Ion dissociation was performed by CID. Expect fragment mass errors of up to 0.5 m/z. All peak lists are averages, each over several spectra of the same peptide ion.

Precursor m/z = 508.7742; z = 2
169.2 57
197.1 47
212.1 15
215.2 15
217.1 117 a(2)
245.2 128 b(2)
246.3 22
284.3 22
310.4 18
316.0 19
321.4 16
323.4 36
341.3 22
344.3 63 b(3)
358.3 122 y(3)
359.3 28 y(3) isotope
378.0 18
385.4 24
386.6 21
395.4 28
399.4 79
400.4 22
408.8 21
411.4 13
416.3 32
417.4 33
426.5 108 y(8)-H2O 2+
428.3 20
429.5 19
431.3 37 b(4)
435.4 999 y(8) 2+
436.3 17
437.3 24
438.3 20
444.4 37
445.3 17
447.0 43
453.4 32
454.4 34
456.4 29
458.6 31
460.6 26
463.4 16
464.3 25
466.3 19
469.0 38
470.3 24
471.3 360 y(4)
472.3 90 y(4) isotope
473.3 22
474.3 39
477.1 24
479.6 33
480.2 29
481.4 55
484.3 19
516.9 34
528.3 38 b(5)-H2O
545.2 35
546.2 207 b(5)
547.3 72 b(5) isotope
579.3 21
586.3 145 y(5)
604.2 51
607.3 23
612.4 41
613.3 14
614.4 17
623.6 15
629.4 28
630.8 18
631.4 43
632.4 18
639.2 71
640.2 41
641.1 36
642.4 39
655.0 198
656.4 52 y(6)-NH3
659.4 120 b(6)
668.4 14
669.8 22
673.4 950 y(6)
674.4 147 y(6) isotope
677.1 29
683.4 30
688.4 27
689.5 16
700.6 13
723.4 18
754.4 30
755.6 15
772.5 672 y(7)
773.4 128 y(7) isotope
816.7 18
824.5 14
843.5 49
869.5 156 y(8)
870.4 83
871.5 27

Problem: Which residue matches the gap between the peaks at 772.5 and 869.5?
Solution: gap=97.0; residue=proline (P); residue mass=97.1

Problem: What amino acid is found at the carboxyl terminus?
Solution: K (lysine).

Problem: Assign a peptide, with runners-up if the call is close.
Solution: FPVSDLPNK [99%]

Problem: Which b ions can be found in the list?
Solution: b2, b3, b4, b5 and b6.

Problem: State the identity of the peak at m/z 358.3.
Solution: m/z 358.3 is assigned as y(3), that is, the last 3 residues (PNK), charge 1+.